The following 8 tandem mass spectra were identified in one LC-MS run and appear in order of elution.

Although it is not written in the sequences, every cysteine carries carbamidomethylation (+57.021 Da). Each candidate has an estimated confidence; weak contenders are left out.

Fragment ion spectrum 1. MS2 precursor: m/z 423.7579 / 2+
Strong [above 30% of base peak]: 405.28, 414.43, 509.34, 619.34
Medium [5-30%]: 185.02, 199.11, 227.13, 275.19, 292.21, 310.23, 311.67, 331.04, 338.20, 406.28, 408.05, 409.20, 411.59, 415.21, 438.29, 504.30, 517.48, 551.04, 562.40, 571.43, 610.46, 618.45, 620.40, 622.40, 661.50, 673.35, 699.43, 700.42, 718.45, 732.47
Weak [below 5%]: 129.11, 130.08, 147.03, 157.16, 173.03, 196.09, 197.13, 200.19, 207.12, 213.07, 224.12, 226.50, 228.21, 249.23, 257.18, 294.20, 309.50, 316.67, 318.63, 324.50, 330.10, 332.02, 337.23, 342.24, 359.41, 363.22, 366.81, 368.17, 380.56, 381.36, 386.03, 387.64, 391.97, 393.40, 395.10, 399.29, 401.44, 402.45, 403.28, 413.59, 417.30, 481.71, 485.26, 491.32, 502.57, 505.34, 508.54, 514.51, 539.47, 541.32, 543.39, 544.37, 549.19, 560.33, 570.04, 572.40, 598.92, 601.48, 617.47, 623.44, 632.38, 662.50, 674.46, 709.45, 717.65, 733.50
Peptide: (-17.03)-QLLAYKK - secure
Precursor error: +0.2 ppm
Share of listed intensity explained: 26%
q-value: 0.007
Neutral mass: 845.501 Da
Identified fragments: 129.11: y1-H2O | 147.03: y1 | 207.12: b2-H2O | 257.18: y2-H2O | 275.19: y2 | 310.23: a3 | 311.67: y5++ | 338.20: b3 | 409.20: b4 | 414.43: parent-H2O++ | 438.29: y3 | 509.34: y4 | 622.40: y5 | 623.44: y5 iso1 | 718.45: y6-NH3

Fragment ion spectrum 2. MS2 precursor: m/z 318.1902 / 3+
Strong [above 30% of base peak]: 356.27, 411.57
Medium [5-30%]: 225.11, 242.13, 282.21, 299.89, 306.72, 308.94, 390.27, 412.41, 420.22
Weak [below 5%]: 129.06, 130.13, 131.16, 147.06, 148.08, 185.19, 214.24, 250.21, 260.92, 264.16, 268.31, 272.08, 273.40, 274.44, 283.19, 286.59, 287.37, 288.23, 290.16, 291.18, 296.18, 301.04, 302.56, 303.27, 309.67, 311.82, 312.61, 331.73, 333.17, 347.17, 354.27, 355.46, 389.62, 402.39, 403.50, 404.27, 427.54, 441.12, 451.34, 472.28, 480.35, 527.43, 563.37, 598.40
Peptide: LQLAHVGSK - probable
Precursor error: -1.5 ppm
Share of listed intensity explained: 54%
Neutral mass: 951.549 Da
Identified fragments: 147.06: y1 | 225.11: b2-NH3 | 242.13: b2 | 264.16: y5++ | 282.21: b5++ | 299.89: y6++ | 355.46: b3 | 356.27: y7++ | 390.27: y4 | 420.22: y8++ | 527.43: y5 | 563.37: b5

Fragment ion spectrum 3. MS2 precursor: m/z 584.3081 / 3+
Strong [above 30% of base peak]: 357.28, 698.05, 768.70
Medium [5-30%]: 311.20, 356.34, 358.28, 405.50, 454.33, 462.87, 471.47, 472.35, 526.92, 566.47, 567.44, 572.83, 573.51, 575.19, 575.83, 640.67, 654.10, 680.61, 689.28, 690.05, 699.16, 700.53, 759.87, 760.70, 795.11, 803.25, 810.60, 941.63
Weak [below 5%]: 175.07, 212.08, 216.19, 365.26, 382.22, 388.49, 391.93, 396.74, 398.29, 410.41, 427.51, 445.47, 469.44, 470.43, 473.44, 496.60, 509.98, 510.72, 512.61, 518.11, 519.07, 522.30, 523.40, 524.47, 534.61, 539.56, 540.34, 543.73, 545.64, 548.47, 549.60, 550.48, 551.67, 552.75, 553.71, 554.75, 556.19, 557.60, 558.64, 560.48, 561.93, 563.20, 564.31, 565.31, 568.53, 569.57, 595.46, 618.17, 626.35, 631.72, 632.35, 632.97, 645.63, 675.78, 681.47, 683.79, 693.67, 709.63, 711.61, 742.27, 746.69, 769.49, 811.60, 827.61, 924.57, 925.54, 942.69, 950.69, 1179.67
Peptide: SKTQHEVNQNIDPLK - secure
Precursor error: +0.9 ppm
Share of listed intensity explained: 52%
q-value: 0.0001
Neutral mass: 1749.902 Da
Identified fragments: 216.19: b2 | 357.28: y3 | 358.28: y3 iso1 | 462.87: b8++ | 471.47: y8++ | 526.92: b9++ | 567.44: y5-H2O | 568.53: y5-H2O iso1 | 575.19: b10-H2O++ or b10-NH3++ | 640.67: b11++ | 654.10: y11++ | 689.28: b12-H2O++ or b12-NH3++ | 698.05: b12++ | 768.70: y13++ | 803.25: b14++ | 810.60: b7 | 811.60: b7 iso1 | 827.61: y7 | 924.57: b8 | 925.54: b8 iso1 | 941.63: y8 | 942.69: y8 iso1

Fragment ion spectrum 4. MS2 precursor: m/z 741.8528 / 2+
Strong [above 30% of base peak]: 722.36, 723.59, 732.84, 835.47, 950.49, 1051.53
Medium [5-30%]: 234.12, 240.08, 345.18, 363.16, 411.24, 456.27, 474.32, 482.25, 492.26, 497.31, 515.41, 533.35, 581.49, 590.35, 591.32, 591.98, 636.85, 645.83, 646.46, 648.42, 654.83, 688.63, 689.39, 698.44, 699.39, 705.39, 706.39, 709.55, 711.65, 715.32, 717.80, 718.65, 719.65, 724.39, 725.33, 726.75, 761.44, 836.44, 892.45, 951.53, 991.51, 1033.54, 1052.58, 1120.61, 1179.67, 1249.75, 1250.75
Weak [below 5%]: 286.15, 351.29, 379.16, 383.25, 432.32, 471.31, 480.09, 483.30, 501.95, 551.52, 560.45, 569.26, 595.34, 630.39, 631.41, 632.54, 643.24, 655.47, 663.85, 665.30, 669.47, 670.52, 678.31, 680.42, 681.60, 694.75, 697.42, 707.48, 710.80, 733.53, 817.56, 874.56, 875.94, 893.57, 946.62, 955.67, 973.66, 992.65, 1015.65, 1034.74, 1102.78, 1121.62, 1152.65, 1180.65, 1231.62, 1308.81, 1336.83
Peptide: SSEKTDLMVEESK - secure
Precursor error: -0.6 ppm
Share of listed intensity explained: 60%
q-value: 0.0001
Neutral mass: 1481.691 Da
Identified fragments: 234.12: y2 | 286.15: b3-H2O | 345.18: y3-H2O | 363.16: y3 | 432.32: b4 | 474.32: y4-H2O | 492.26: y4 | 533.35: b5 | 590.35: y10++ | 591.32: y5 | 630.39: b6-H2O | 645.83: y11-H2O++ | 648.42: b6 | 654.83: y11++ | 698.44: y12++ | 705.39: y6-NH3 | 722.36: y6 | 732.84: parent-H2O++ | 761.44: b7 | 835.47: y7 | 836.44: y7 iso1 | 892.45: b8 | 893.57: b8 iso1 | 950.49: y8 | 951.53: y8 iso1 | 991.51: b9 | 992.65: b9 iso1 | 1033.54: y9-H2O | 1034.74: y9-H2O iso1 | 1051.53: y9 | 1052.58: y9 iso1 | 1120.61: b10 | 1121.62: b10 iso1 | 1179.67: y10 | 1180.65: y10 iso1 | 1231.62: b11-H2O

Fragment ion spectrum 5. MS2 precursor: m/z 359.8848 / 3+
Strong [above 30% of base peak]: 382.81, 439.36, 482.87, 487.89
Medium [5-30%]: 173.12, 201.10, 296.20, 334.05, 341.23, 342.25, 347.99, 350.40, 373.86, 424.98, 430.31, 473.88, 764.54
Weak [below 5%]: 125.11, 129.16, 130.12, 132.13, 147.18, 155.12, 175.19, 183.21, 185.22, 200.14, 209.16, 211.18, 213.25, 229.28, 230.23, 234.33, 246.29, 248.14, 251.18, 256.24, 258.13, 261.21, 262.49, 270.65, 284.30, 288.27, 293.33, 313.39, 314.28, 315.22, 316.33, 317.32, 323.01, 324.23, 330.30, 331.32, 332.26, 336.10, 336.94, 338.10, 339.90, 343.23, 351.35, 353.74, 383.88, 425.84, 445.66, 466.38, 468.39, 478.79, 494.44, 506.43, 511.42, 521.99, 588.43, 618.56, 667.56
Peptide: LSLPGVNIHK - secure
Precursor error: -1.5 ppm
Share of listed intensity explained: 61%
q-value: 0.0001
Neutral mass: 1076.633 Da
Identified fragments: 173.12: a2 | 201.10: b2 | 296.20: b3-H2O | 341.23: b7++ | 382.81: y7++ | 439.36: y8++ | 468.39: b5 | 482.87: y9++ | 511.42: y4 | 764.54: y7

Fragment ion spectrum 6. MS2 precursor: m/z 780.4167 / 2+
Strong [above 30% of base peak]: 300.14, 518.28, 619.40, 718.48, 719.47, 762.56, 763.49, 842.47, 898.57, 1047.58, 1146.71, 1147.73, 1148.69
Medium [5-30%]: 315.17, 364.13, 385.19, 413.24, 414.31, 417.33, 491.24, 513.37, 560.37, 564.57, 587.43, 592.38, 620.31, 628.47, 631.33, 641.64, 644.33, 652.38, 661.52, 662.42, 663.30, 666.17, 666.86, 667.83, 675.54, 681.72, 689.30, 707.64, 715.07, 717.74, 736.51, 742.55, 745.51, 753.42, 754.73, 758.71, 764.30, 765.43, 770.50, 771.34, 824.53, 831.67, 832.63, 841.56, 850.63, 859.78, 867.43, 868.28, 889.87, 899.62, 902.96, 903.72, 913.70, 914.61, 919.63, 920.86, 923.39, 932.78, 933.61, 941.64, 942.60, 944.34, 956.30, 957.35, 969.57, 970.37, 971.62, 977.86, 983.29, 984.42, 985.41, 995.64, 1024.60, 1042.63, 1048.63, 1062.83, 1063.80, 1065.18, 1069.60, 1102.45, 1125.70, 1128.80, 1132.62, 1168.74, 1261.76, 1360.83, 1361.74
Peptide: AQDVVDTLVTTIER - secure
Precursor error: -0.9 ppm
Share of listed intensity explained: 28%
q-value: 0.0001
Neutral mass: 1558.819 Da
Identified fragments: 315.17: b3 | 417.33: y3 | 513.37: b5 | 518.28: y4 | 619.40: y5 | 620.31: y5 iso1 | 628.47: b6 | 718.48: y6 | 824.53: b8-H2O | 831.67: y7 | 842.47: b8 | 914.61: y8-H2O | 941.64: b9 | 1024.60: b10-H2O | 1042.63: b10 | 1047.58: y9 | 1048.63: y9 iso1 | 1125.70: b11-H2O | 1146.71: y10 | 1360.83: y12 | 1361.74: y12 iso1

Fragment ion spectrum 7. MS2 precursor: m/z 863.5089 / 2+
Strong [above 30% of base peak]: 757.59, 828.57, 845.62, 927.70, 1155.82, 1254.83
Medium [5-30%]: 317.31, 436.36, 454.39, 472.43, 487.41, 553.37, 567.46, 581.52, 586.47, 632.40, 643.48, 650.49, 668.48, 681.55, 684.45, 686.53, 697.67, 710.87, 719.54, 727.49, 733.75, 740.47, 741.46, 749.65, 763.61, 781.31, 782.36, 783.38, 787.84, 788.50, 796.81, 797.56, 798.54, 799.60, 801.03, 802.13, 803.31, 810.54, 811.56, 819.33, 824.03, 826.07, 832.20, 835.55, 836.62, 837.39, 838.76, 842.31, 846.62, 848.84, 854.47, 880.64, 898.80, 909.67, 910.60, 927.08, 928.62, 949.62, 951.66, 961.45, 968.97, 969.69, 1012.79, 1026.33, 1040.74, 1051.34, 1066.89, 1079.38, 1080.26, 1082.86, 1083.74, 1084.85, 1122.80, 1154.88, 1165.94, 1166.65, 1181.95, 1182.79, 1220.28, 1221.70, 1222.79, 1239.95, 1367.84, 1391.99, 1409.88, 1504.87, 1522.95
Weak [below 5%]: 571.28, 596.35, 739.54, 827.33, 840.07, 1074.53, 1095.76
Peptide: LGTSIVDIVANGVGLLGK - secure
Precursor error: -0.2 ppm
Share of listed intensity explained: 56%
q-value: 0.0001
Neutral mass: 1725.003 Da
Identified fragments: 317.31: y3 | 454.39: b5-H2O | 472.43: b5 | 487.41: y5 | 553.37: b6-H2O | 586.47: y6 | 643.48: y7 | 668.48: b7-H2O | 686.53: b7 | 739.54: y8-H2O | 740.47: y8-NH3 | 741.46: y8-NH3 iso1 | 757.59: y8 | 799.60: b8 | 810.54: y9-H2O | 811.56: y9-NH3 | 828.57: y9 | 880.64: b9-H2O | 909.67: y10-H2O | 927.70: y10 | 928.62: y10 iso1 | 951.66: b10-H2O | 969.69: b10 | 1040.74: y11 | 1083.74: b11 | 1084.85: b11 iso1 | 1122.80: b12-H2O | 1155.82: y12 | 1221.70: b13-H2O | 1254.83: y13 | 1367.84: y14 | 1409.88: b15 | 1522.95: b16

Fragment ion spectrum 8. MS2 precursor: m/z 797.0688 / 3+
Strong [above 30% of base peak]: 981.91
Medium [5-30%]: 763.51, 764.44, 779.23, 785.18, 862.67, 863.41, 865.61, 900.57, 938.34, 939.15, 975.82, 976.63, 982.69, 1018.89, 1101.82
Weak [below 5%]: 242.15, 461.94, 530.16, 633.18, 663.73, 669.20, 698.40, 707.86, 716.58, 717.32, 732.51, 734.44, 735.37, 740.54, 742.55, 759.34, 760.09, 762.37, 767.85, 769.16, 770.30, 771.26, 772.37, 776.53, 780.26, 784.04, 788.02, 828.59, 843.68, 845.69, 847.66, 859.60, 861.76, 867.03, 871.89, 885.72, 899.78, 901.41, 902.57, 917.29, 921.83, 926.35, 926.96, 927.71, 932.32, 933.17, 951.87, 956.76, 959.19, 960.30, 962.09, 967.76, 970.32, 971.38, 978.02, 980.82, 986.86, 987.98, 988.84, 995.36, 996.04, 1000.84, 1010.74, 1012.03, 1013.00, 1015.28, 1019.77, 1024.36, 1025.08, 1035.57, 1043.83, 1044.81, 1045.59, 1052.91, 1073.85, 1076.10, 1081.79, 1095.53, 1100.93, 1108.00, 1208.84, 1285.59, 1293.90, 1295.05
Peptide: NGLEPTEVANFLEQLSTEIER - probable
Precursor error: +1.5 ppm
Share of listed intensity explained: 11%
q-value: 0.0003
Neutral mass: 2388.185 Da
Identified fragments: 734.44: y6 | 735.37: y6 iso1 | 847.66: y7 | 863.41: b16-H2O++ or b16-NH3++ | 975.82: y8 | 976.63: y8 iso1 | 988.84: y17++

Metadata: The sample under study is from Staphylococcus aureus subsp. aureus str. Newman. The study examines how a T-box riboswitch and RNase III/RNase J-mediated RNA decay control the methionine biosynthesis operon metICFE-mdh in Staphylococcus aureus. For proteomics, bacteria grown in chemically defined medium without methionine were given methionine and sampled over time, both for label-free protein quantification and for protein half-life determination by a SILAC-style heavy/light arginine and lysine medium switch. The digest was prepared with trypsin. Note that fragmentation was by CID. Fragment tolerance: 0.5 m/z.